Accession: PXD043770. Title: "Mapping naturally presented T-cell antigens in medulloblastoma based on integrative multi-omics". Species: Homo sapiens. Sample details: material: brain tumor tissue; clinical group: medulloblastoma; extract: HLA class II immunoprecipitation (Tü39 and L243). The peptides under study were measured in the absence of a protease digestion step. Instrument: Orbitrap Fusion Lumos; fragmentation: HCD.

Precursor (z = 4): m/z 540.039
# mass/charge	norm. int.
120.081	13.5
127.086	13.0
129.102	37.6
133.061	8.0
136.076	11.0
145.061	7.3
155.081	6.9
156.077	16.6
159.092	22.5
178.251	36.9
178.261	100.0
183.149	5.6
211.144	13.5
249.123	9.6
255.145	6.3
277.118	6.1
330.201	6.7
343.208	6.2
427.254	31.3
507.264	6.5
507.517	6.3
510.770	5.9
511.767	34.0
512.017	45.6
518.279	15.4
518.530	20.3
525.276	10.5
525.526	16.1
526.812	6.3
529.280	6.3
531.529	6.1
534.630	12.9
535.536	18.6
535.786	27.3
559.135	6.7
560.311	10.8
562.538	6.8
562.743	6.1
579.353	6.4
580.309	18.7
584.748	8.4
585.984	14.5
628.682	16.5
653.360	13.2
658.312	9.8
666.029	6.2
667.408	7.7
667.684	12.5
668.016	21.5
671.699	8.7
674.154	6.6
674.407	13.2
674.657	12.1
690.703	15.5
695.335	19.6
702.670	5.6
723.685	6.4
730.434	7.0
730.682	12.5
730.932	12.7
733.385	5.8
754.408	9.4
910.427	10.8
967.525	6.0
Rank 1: SGEKTFRTLVKSQDERYI [0.99]
Modifications: none
Calculated mass: 2156.1226 Da
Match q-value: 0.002
Protein's organism: Homo sapiens
Observed mass: 2156.127 Da
Order taken from the database: T5-F6, R7-V10, S12-Q13, E15-I18
Peaks accounted for: 535.786 [precursor-NH3^4], 518.530 [y17^4 M+1], 695.335 [y5], 580.309 [y4], 535.536 [precursor-H2O^4], 628.682 [y15^3], 690.703 [y17^3], 518.279 [y17^4], 585.984 [y14^3], 120.081 [imm(F)], 136.076 [imm(Y)], 910.427 [y7], 560.311 [b10^2], 754.408 [y12^2], 671.699 [y16^3], 145.061 [b2]